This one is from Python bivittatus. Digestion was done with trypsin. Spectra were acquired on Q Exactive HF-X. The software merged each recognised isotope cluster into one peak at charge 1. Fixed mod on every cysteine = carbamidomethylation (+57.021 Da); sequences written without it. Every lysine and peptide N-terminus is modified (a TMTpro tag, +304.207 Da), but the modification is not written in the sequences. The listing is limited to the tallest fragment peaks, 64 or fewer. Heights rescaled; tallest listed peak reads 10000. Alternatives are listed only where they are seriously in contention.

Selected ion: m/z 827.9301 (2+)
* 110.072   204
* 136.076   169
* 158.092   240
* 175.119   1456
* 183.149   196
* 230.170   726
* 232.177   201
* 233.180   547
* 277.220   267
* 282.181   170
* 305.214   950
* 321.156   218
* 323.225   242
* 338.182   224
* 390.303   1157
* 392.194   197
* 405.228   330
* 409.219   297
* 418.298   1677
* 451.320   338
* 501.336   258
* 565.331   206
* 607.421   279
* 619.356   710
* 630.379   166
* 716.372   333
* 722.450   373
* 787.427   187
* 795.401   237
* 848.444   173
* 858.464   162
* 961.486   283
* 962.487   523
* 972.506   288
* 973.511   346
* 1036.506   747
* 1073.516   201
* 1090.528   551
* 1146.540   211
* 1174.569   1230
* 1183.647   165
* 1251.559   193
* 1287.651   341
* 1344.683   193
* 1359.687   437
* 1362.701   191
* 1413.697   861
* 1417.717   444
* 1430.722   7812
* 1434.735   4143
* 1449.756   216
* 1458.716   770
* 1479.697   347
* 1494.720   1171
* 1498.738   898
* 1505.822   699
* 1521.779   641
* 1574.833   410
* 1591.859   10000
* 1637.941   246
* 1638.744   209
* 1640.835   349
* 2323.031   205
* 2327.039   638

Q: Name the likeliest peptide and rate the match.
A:
  LM[Oxidation]ENNNPIAYR (confidence 99%)

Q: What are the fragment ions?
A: y1 175.119, y2 338.182, y3 409.219, y5 619.356, y8 961.486, y9 1090.528, b1 418.298, b2 565.331, b6 1036.506, y1-NH3 158.092, y2-NH3 321.156, y3-NH3 392.194, y6-NH3 716.372, b2-CH4SO 501.336, b3-CH4SO 630.379, b5-CH4SO 858.464, b6-CH4SO 972.506, a1 390.303, Y immonium 136.076, cleaved tag 305.214, b6-CH4SO 13C 973.511

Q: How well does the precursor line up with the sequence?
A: Calculated m/z: 827.9307; error: -0.8 ppm.

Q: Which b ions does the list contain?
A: b1, b2 and b6.

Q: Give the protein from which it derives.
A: Complement component C8 alpha chain (C8A, A0A9F5INU9), residues 446 to 456.